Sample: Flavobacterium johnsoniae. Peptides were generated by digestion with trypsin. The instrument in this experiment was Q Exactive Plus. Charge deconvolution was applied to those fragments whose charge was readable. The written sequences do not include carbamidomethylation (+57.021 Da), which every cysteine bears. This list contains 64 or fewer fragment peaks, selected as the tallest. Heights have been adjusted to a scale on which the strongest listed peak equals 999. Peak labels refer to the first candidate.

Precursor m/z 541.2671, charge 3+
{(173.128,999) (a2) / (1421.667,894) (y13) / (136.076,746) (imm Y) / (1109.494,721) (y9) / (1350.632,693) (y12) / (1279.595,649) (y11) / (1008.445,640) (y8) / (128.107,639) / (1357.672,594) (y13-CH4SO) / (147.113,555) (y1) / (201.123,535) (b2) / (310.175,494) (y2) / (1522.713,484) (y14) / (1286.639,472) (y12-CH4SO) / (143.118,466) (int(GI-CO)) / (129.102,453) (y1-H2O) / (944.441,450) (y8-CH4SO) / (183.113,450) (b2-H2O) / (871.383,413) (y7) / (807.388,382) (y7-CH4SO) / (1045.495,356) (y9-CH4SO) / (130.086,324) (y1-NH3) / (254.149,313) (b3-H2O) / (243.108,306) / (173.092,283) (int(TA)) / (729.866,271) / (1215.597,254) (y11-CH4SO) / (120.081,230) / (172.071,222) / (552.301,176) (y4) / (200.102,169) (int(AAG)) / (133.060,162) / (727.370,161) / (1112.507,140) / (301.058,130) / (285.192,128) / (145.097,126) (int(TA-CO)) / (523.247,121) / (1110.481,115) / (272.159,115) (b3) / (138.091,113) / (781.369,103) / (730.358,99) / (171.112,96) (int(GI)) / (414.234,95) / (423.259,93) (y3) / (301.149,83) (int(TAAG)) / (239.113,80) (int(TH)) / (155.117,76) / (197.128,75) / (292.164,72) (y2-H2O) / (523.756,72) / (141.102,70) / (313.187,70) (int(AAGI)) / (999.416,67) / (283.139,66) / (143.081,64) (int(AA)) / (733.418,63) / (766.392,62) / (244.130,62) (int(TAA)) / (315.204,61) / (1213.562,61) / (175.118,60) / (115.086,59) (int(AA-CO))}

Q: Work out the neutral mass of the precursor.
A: Using (m/z − 1.00728) × 3, the mass is 1620.779 Da.

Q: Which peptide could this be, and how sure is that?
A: VTAAGITHGM(+15.99)DELYK
ID confidence: confident, 99%

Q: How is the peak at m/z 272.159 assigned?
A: The ion b3 gives the peak at m/z 272.159; it corresponds to the first 3 residues (VTA), charge 1+.

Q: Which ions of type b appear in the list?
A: b2 and b3.

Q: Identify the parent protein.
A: Green fluorescent protein (GFP, P42212, Aequorea victoria), residues 224 to 238.